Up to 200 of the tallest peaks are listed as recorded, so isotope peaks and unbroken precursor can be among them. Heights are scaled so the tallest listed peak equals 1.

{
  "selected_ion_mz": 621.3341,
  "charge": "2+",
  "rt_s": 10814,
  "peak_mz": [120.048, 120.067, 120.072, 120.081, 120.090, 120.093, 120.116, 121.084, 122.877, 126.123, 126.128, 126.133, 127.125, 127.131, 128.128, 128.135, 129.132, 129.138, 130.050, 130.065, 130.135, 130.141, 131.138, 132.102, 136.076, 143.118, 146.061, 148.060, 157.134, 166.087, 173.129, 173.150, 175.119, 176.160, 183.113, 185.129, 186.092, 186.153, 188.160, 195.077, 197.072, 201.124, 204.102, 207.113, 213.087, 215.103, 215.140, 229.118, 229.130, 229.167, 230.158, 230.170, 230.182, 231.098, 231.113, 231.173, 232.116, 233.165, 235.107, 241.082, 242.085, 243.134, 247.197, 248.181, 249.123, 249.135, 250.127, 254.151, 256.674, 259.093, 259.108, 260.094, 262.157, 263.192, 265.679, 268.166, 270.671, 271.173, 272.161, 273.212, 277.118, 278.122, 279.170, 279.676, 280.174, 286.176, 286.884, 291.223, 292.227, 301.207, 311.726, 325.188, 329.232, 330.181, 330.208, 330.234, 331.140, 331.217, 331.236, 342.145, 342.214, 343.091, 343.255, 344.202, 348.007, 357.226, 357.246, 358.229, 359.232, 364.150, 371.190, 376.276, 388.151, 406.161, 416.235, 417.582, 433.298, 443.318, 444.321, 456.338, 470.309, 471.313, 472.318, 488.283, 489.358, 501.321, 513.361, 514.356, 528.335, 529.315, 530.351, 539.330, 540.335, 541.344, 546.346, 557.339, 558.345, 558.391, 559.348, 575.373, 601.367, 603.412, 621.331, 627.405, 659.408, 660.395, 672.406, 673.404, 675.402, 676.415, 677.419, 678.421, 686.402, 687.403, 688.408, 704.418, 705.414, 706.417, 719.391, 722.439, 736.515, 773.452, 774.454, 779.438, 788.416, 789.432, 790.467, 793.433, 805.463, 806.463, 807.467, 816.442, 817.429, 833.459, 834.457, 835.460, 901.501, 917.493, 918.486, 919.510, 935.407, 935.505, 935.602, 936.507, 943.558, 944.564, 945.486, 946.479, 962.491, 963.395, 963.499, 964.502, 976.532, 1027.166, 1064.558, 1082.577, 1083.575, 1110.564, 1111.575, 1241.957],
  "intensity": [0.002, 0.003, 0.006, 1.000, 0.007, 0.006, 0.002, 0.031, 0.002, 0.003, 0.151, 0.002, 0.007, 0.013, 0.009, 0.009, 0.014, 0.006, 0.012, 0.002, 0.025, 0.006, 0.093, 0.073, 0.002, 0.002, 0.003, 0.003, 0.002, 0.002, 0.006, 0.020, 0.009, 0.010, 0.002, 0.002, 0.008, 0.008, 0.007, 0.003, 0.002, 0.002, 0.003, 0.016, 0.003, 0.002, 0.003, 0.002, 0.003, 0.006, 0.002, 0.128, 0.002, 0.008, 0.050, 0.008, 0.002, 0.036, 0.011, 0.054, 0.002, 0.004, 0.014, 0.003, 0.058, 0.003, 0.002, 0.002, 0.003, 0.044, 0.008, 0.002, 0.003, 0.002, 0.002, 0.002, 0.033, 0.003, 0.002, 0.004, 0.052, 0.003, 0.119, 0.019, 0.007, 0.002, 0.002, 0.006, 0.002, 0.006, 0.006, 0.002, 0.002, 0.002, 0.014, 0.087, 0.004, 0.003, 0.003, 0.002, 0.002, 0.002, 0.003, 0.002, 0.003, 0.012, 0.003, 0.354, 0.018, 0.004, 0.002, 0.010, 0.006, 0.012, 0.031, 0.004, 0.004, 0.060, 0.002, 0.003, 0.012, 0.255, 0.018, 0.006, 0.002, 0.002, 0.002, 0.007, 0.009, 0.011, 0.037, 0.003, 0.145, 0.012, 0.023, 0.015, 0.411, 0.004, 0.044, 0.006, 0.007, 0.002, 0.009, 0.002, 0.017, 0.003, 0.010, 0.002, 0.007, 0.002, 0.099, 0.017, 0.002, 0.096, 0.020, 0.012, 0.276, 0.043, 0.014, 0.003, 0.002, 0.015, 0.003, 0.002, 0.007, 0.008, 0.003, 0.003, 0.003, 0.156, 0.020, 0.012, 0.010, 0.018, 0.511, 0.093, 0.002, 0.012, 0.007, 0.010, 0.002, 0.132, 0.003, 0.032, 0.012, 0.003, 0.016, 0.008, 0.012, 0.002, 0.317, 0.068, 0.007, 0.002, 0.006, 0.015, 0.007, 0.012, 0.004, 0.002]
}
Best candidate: (tmt)-QLSFEEFI
Certainty: confident, 99%
Modifications: a TMT 6/10/11-plex tag on the N-terminus; Molecular formula: C56[13C]4H89N10[15N]O17; Calculated mass: 1240.6542 Da; Bonds covered: 7 of 7; Protein match: Protein S100-A9 (S100A9, P06702); Protein positions: 73-80; Organism: Homo sapiens
Fragment annotation:
ion	m/z
immonium F	120.081
reporter ion	126.123
reporter ion	126.128
reporter ion	126.133
reporter ion	127.125
reporter ion	127.131
reporter ion	128.128
reporter ion	128.135
reporter ion	129.132
reporter ion	129.138
reporter ion	130.135
reporter ion	130.141
reporter ion	131.138
y1+	132.102
internal LS-CO	173.129
internal LS-H2O	183.113
internal LS	201.124
internal SF-CO	207.113
tag ion	230.170
internal EE-CO	231.098
internal SF	235.107
internal EE-H2O	241.082
internal EE-H2O M+1	242.085
internal FE-CO	249.123
internal FE-CO M+1	250.127
internal EE	259.093
internal FE-H2O	259.108
internal EE M+1	260.094
internal FE	277.118
internal FE M+1	278.122
y2+	279.170
y2+ M+1	280.174
a1+	330.234
a1+ M+1	331.236
b1+	358.229
b1+ M+1	359.232
internal SFE	364.150
internal FEE-H2O	388.151
internal FEE	406.161
a2+	443.318
a2+ M+1	444.321
b2+	471.313
b2+ M+1	472.318
a3+	530.351
b3-H2O+	540.335
b3-H2O+ M+1	541.344
b3+	558.345
b3+ M+1	559.348
prec++	621.331
a4+	677.419
a4+ M+1	678.421
b4-H2O+	687.403
b4-H2O+ M+1	688.408
b4+	705.414
b4+ M+1	706.417
a5+	806.463
a5+ M+1	807.467
b5-H2O+	816.442
b5-NH3+	817.429
b5+	834.457
b5+ M+1	835.460
a6+	935.505
a6+ M+1	936.507
b6-H2O+	945.486
b6+	963.499
b6+ M+1	964.502
a7+	1082.577
a7+ M+1	1083.575
b7+	1110.564
b7+ M+1	1111.575

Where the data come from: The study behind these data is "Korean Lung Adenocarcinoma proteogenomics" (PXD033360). Organism(s): Homo sapiens. Sample conditions: material: lung tissue; clinical group: never-smoker lung adenocarcinoma without EGFR or ALK alteration; extract: tryptic peptides, high-pH reversed-phase fraction, global proteome; fraction: 15. Digestion of the proteins employed trypsin. Instrument = Q Exactive; fragmentation = HCD.